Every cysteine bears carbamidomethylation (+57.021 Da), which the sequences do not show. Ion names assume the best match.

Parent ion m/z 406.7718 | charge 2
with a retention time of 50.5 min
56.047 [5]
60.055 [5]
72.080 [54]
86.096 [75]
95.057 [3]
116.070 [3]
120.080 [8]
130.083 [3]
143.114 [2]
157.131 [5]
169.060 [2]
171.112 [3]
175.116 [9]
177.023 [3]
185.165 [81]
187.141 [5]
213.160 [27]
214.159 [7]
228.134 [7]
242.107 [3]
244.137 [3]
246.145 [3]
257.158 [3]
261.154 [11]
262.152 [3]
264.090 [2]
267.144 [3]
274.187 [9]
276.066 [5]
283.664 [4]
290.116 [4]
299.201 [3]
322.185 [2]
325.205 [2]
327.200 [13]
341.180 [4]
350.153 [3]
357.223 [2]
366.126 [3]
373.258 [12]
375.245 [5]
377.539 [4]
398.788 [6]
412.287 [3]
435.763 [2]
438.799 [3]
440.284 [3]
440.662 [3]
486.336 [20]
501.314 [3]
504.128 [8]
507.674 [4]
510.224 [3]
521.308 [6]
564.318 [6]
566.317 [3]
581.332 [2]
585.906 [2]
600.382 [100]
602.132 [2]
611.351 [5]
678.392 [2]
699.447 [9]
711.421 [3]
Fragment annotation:
ion	m/z
y1	175.116
y2	274.187
y3	373.258
y4	486.336
y5	600.382
y6	699.447
b2	213.160
b3	327.200
b4	440.284
y2-NH3	257.158
a2	185.165
a3	299.201
a4	412.287
internal NL	228.134
immonium V	72.080
immonium L/I	86.096
Peptide matches: {"LVNLVVR": "99%"}
Modified residues: none | Chemical formula: C37H69N11O9 | Calculated mass: 811.5280 Da | Precursor error: +1.3 ppm | Intensity explained: 70% | Backbone bonds with an ion: 6 of 6 | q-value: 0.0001 | Protein: EthD family reductase (HFX_6351, I3RB62) | Location: 4-10 | Neutral mass: 811.529 Da | Order not shown by the fragments: none

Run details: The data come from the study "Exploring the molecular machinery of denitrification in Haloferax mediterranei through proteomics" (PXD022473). The biological source of the sample is Haloferax mediterranei ATCC 33500. Membrane pellet solubilised with Triton X-100, enriched by DEAE-Sepharose then Q-Sepharose; TCA precipitation, reduction, alkylation, trypsin in-solution digestion, C18 desalting; Agilent 1290 LC with AdvanceBio peptide mapping column, 6550 QTOF, positive ESI, Auto MS/MS top 20. Peptides were generated by digestion with trypsin. Fragmentation was done with CID.